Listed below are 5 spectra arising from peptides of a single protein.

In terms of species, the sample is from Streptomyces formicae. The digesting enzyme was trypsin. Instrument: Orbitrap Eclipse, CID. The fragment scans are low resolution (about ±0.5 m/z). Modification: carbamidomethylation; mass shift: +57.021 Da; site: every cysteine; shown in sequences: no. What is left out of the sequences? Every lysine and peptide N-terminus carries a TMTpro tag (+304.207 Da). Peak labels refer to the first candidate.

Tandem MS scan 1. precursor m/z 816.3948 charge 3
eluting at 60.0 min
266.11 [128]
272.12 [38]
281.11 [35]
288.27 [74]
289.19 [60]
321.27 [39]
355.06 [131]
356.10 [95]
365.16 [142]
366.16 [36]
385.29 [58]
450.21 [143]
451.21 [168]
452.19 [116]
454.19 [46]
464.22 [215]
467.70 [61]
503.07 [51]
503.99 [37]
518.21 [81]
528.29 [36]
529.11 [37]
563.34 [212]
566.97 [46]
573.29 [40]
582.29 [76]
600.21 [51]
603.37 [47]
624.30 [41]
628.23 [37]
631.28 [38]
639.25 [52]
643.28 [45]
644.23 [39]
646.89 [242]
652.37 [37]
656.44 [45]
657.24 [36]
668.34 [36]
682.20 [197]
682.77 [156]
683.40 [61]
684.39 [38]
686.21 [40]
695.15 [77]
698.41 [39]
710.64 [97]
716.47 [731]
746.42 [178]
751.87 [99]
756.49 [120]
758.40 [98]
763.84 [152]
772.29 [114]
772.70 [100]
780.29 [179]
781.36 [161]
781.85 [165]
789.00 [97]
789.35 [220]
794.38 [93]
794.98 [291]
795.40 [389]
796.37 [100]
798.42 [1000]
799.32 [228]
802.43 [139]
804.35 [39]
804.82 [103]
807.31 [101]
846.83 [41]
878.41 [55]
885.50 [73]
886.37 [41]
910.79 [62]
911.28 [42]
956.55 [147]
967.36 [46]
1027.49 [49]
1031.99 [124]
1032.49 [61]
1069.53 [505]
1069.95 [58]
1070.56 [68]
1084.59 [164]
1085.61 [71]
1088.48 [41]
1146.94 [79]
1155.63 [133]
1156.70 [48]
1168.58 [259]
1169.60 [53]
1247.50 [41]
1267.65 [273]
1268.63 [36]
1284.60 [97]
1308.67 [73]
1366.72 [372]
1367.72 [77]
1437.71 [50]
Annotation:
- y2+, 272.12
- y3+, 385.29
- b6++, 518.21
- b8++, 646.89
- b3+, 668.34
- b9++, 682.20
- b10++, 710.64
- b11++, 746.42
- y6+, 756.49
- b12++, 781.85
- y7+, 885.50
- y7+ isotope, 886.37
- y8+, 956.55
- y9+, 1027.49
- b16++, 1031.99
- y10+, 1084.59
- y10+ isotope, 1085.61
- b17++, 1088.48
- y11+, 1155.63
- y11+ isotope, 1156.70
- y12-NH3+, 1267.65
- y12-NH3+ isotope, 1268.63
- y12+, 1284.60
Putative IDs:
1) M[+15.9949]DTEHTQEAGAAEELELPR (confident, 99%)

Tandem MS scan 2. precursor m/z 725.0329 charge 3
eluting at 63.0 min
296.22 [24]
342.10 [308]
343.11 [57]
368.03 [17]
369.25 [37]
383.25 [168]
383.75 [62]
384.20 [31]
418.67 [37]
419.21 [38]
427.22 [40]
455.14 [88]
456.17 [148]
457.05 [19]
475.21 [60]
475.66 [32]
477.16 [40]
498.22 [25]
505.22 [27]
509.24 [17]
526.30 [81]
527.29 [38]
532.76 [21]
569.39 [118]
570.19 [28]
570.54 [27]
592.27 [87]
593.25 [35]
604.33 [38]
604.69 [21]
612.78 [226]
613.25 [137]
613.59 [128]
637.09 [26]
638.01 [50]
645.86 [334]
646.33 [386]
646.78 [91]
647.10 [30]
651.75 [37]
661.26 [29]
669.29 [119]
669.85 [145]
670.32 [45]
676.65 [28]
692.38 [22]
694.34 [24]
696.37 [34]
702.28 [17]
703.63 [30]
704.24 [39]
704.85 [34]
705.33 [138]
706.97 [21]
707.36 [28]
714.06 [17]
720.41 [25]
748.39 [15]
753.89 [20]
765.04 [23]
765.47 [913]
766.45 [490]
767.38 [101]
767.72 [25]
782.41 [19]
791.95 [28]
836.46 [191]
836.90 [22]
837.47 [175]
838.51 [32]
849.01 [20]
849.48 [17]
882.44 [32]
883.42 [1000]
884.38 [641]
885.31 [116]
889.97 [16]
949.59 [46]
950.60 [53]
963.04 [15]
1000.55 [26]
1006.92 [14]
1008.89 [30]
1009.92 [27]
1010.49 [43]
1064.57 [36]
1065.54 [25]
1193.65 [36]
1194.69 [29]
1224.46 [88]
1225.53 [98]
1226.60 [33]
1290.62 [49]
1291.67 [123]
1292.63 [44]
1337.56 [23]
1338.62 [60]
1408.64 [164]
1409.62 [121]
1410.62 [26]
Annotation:
- y3+, 369.25
- y7++, 383.25
- y4+, 456.17
- y4+ isotope, 457.05
- b2+, 477.16
- y10++, 532.76
- y5+, 569.39
- y5+ isotope, 570.19
- b3+, 592.27
- b3+ isotope, 593.25
- b8++, 612.78
- y12++, 646.33
- b9++, 669.29
- a4+, 692.38
- b10++, 705.33
- b4+, 720.41
- y7+, 765.47
- y7+ isotope, 766.45
- y8+, 836.46
- b5+, 883.42
- b5+ isotope, 884.38
- y9+, 949.59
- y10+, 1064.57
- y10+ isotope, 1065.54
- y11+, 1193.65
- y11+ isotope, 1194.69
- b8+, 1224.46
- y12+, 1290.62
- b9+, 1337.56
- b10+, 1408.64
- b10+ isotope, 1409.62
Putative IDs:
1) GDDQYPEDLAPVISHGR (confident, 99%)

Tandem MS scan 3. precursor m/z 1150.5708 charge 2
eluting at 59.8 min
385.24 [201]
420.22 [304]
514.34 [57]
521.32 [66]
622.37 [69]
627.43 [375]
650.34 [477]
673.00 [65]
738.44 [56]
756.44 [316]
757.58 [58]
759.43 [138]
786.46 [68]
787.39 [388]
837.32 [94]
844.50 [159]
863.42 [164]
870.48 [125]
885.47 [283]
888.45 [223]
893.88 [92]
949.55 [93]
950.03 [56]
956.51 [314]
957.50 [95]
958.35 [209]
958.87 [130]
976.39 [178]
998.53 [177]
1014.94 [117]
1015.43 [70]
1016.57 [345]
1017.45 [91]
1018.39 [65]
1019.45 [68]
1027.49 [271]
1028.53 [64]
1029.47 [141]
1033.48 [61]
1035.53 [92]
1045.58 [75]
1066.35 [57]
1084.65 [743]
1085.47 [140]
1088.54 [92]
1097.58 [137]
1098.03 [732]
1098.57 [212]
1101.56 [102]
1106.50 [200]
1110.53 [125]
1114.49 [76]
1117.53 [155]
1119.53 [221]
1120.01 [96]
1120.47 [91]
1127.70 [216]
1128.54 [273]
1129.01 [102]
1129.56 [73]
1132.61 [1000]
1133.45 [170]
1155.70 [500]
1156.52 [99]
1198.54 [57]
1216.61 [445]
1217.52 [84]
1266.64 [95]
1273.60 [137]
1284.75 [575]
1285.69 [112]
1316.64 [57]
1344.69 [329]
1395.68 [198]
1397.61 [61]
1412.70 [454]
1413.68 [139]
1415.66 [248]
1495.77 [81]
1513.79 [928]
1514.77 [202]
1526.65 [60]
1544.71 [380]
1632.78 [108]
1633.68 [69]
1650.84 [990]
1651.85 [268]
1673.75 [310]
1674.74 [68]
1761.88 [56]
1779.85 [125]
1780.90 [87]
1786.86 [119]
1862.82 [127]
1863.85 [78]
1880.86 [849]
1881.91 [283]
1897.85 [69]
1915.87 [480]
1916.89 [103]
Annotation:
- y3+, 385.24
- b1+, 420.22
- y4+, 514.34
- b2+, 521.32
- a3+, 622.37
- y5+, 627.43
- b3+, 650.34
- b10++, 673.00
- y6-H2O+, 738.44
- y6+, 756.44
- a4+, 759.43
- b4+, 787.39
- b5-H2O+, 870.48
- y7+, 885.47
- b5+, 888.45
- b14++, 893.88
- y8+, 956.51
- y8+ isotope, 957.50
- b6-H2O+, 998.53
- b16++, 1014.94
- b6+, 1016.57
- b6+ isotope, 1017.45
- y9+, 1027.49
- y9+ isotope, 1028.53
- y10+, 1084.65
- y10+ isotope, 1085.47
- a7+, 1117.53
- b7-NH3+, 1128.54
- y11+, 1155.70
- y11+ isotope, 1156.52
- b8-H2O+, 1198.54
- b8+, 1216.61
- b8+ isotope, 1217.52
- y12-H2O+, 1266.64
- b9+, 1273.60
- y12+, 1284.75
- y12+ isotope, 1285.69
- a10+, 1316.64
- b10+, 1344.69
- y13-NH3+, 1395.68
- b11-H2O+, 1397.61
- y13+, 1412.70
- y13+ isotope, 1413.68
- b11+, 1415.66
- y14-H2O+, 1495.77
- y14+, 1513.79
- y14+ isotope, 1514.77
- b12-H2O+, 1526.65
- b12+, 1544.71
- y15-H2O+, 1632.78
- y15-H2O+ isotope, 1633.68
- y15+, 1650.84
- y15+ isotope, 1651.85
- b13+, 1673.75
- b13+ isotope, 1674.74
- y16-H2O+, 1761.88
- y16+, 1779.85
- y16+ isotope, 1780.90
- b14+, 1786.86
- y17+, 1880.86
- y17+ isotope, 1881.91
- b15-H2O+, 1897.85
- b15+, 1915.87
- b15+ isotope, 1916.89
Putative IDs:
1) DTEHTQEAGAAEELELPR (confident, 99%)

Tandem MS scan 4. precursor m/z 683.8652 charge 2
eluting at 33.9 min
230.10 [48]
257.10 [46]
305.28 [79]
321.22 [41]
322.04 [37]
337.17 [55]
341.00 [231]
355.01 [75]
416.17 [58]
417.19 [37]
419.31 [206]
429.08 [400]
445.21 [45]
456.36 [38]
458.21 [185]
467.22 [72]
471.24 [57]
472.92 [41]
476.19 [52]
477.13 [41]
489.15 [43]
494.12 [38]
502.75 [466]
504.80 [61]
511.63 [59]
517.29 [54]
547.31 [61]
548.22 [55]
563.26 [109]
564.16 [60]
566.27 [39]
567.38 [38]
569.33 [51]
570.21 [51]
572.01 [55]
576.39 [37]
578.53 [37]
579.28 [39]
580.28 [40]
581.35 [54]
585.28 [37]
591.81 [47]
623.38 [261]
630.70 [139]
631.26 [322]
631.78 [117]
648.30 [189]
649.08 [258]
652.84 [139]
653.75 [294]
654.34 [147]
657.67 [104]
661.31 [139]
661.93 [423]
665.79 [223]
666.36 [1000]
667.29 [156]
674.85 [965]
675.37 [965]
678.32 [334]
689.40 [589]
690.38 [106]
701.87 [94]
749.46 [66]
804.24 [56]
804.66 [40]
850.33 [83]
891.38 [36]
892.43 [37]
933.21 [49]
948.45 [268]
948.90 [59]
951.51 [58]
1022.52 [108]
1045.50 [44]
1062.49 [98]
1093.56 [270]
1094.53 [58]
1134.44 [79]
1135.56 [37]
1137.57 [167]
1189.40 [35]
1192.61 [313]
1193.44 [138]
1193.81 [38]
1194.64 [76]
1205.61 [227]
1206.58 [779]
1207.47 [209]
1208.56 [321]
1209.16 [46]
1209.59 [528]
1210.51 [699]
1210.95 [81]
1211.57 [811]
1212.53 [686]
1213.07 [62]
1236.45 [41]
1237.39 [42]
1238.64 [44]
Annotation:
- y4+, 416.17
- b1+, 419.31
- b2-H2O+, 458.21
- b2+, 476.19
- y5+, 517.29
- b3+, 563.26
- b4-NH3+, 661.31
- parent-H2O++, 674.85
- b4+, 678.32
- y7+, 689.40
- y7+ isotope, 690.38
- b5+, 749.46
- b6+, 850.33
- y9+, 891.38
- y10+, 948.45
- b7+, 951.51
- b8+, 1022.52
- b9+, 1093.56
- b9+ isotope, 1094.53
- b10+, 1192.61
- b10+ isotope, 1193.44
Putative IDs:
1) NGSDATTAAVR (confident, 99%)

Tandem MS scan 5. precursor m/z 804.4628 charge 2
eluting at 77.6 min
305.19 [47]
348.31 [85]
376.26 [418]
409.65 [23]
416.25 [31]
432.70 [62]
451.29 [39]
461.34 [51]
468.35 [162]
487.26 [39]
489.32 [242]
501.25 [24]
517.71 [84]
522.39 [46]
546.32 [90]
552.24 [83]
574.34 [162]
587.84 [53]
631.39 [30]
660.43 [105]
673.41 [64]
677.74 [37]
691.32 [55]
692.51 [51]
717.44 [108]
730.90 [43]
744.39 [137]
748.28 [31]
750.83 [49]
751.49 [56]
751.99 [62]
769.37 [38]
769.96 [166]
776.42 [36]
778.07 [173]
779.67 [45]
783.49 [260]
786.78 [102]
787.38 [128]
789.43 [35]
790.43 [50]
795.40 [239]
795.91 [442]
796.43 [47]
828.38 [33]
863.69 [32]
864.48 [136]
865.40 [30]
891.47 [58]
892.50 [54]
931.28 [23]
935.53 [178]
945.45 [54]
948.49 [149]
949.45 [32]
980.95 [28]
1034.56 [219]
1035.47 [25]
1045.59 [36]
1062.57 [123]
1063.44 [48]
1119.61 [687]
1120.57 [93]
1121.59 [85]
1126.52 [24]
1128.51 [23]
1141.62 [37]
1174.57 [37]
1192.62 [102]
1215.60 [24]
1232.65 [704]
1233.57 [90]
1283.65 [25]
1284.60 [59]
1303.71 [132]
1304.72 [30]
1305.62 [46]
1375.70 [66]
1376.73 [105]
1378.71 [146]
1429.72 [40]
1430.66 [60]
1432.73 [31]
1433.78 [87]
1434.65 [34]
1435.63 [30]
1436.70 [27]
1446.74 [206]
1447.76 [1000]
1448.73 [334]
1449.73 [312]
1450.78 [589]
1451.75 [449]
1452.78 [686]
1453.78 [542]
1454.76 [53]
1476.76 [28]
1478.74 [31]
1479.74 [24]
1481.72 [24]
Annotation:
- a1+, 348.31
- b1+, 376.26
- y4+, 416.25
- a2+, 461.34
- y5+, 487.26
- b2+, 489.32
- b3+, 546.32
- y6+, 574.34
- b4+, 660.43
- y7+, 673.41
- b5+, 717.44
- y8+, 744.39
- parent-H2O++, 795.91
- b6+, 864.48
- b6+ isotope, 865.40
- y9+, 891.47
- b7+, 935.53
- y10+, 948.49
- y10+ isotope, 949.45
- b8+, 1034.56
- b8+ isotope, 1035.47
- y11-NH3+, 1045.59
- y11+, 1062.57
- y11+ isotope, 1063.44
- y12+, 1119.61
- y12+ isotope, 1120.57
- b10-H2O+, 1174.57
- b10+, 1192.62
- y13-NH3+, 1215.60
- y13+, 1232.65
- y13+ isotope, 1233.57
- b12+, 1376.73
- b13+, 1433.78
- b13+ isotope, 1434.65
Putative IDs:
1) ALGNGFAVSALAGR (confident, 99%)

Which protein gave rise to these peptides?
Glutamate-1-semialdehyde aminotransferase (KY5_0147c, A0A291Q0Z0).

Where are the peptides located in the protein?
MDTEHTQEAGAAEELELPR (1-19), DTEHTQEAGAAEELELPR (2-19), GDDQYPEDLAPVISHGR (41-57), NGSDATTAAVR (131-141), ALGNGFAVSALAGR (271-284).

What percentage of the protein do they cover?
61 of the 450 residues, or 14%.